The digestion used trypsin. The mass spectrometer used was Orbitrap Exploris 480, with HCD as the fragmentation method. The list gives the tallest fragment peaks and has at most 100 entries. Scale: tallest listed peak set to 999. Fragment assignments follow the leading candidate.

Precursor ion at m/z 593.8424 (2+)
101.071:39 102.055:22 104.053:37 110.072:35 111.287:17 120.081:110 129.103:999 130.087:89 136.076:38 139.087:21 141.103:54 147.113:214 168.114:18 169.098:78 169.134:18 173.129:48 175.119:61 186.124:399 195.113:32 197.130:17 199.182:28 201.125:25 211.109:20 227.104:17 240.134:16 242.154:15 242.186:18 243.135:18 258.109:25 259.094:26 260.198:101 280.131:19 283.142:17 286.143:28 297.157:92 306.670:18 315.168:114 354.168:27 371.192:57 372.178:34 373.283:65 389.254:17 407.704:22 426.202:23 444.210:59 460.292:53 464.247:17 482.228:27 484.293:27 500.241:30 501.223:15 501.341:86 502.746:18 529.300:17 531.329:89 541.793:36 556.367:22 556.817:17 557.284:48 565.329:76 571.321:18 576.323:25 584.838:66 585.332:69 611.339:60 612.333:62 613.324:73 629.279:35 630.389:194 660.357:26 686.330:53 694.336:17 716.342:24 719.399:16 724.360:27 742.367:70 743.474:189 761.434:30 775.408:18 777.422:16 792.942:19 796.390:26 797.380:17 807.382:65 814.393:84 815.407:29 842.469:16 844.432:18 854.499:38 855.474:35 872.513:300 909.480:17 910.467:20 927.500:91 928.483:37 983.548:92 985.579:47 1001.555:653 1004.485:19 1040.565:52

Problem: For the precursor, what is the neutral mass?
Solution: Evaluating 2 × (m/z − 1.00728) gives 1185.670 Da.

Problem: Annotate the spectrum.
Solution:
ion	m/z
y1 +K	147.11
y2 +L	260.20
y3 +L	373.28
y4 +Q	501.34
y5 +E	630.39
y6 +L	743.47
y7 +E	872.51
y8 +E	1001.56
y9^2+ +K	565.33
b2 +GK	186.12
b3 +E	315.17
b4 +E	444.21
b6 +LE	686.33
b7 +Q	814.39
b7^2+	407.70
b8^2+ +L	464.25
b9 +L	1040.57
y1-H2O	129.10
y1-NH3	130.09
y2-H2O	242.19
y7-H2O	854.50
y8-H2O	983.55
y9-NH3^2+	556.82
b2-H2O	168.11
b2-NH3	169.10
b3-H2O	297.16
b4-H2O	426.20
b7-H2O	796.39
b7-NH3	797.38
b8-H2O	909.48
parent-H2O^2+	584.84
parent-NH3^2+	585.33
EL internal	243.14
EQ internal	258.11
EE internal	259.09
EEL-H2O internal	354.17
LEQ internal	371.19
EEL internal	372.18
EELE internal	501.22
immonium Q	101.07
immonium E	102.06

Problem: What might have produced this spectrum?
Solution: GKEELEQLLK
Estimated confidence: 99%

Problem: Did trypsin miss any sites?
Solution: The missed-cleavage count is 1, with no cut after K2.